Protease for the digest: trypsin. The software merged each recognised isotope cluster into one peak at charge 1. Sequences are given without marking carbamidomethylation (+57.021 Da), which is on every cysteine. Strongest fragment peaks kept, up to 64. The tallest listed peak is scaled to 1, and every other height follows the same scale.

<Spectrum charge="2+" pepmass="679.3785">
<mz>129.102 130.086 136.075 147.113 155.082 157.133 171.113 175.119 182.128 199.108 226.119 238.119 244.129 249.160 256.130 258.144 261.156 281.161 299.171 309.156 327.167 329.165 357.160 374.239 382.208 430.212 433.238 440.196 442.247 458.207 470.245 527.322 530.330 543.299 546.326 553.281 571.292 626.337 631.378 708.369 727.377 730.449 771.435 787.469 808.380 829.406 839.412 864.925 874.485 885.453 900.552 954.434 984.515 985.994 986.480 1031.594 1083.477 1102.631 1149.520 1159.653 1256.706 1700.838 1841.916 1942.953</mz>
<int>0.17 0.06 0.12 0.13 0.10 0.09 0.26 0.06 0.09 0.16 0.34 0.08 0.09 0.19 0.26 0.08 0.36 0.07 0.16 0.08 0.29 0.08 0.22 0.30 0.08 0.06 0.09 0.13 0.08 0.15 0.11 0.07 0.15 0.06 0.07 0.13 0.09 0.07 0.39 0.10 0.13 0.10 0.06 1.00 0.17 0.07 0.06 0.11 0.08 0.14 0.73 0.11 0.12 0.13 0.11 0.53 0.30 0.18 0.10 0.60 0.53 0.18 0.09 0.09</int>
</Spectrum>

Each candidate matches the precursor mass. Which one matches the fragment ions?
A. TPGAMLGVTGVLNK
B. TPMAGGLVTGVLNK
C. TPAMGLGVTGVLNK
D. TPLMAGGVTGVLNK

(A)
Tally of matched b and y ions: 20 for A, 14 for B, 16 for C and 14 for D.

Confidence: very high, 99%
What each peak is: y1-H2O = 129.102; y1-NH3 = 130.086; y1 = 147.113; int PG = 155.082; a2 = 171.113; b2 = 199.108; int PGA = 226.119; b3-H2O = 238.119; y2-NH3 = 244.129; b3 = 256.130; int GVT = 258.144; y2 = 261.156; a4 = 299.171; b4-H2O = 309.156; b4 = 327.167; int PGAM = 357.160; y3 = 374.239; a5 = 430.212; b5-H2O = 440.196; b5 = 458.207; int PGAML = 470.245; y5 = 530.330; a6 = 543.299; b6-H2O = 553.281; b6 = 571.292; y6 = 631.378; b8 = 727.377; y7 = 730.449; y8 = 787.469; b10 = 885.453; y9 = 900.552; b11 = 984.515; y10 = 1031.594; y11 = 1102.631; y12 = 1159.653; y13 = 1256.706